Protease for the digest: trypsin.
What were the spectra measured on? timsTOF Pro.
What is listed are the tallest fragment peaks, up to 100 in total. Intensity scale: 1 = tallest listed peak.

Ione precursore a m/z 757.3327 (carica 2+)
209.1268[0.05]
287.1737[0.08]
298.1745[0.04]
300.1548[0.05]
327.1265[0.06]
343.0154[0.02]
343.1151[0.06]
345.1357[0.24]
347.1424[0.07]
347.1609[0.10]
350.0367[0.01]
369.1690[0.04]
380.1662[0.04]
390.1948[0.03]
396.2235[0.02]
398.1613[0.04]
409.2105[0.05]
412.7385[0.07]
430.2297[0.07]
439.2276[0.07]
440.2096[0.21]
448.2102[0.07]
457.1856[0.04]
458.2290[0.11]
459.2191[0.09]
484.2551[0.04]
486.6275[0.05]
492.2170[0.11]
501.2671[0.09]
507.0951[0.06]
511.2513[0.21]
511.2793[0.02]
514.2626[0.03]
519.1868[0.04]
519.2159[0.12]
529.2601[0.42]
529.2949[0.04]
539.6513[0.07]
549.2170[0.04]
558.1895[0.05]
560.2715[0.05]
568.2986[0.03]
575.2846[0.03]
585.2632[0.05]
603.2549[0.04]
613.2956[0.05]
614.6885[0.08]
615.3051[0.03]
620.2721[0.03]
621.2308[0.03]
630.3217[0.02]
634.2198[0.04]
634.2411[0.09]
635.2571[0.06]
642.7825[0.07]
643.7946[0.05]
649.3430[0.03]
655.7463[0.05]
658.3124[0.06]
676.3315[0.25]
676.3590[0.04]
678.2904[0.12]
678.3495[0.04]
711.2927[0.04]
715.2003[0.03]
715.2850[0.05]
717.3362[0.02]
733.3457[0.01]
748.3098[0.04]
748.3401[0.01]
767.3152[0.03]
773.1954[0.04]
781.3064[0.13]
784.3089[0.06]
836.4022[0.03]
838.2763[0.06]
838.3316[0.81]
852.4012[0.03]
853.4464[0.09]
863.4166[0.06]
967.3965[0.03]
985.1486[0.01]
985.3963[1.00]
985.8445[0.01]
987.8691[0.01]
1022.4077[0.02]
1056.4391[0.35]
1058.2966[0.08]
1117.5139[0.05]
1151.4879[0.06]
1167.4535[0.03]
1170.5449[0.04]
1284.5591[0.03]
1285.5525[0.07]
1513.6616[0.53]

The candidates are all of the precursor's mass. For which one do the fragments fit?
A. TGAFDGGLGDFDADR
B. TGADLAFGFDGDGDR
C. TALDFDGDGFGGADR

The answer is B.

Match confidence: 99%
Assignments:
300.1548,ADL internal
327.1265,b4-H2O
345.1357,b4
347.1609,y3
430.2297,a5
440.2096,b5-H2O
458.2290,b5
501.2671,a6
511.2513,b6-H2O
519.2159,y5
529.2601,b6
585.2632,y11++
634.2411,y6
642.7825,y12++
658.3124,b7-H2O
676.3315,b7
678.2904,y13++
733.3457,b8
748.3401,precursor-H2O++
781.3064,y7
838.3316,y8
967.3965,y9-H2O
985.3963,y9
1056.4391,y10
1284.5591,y12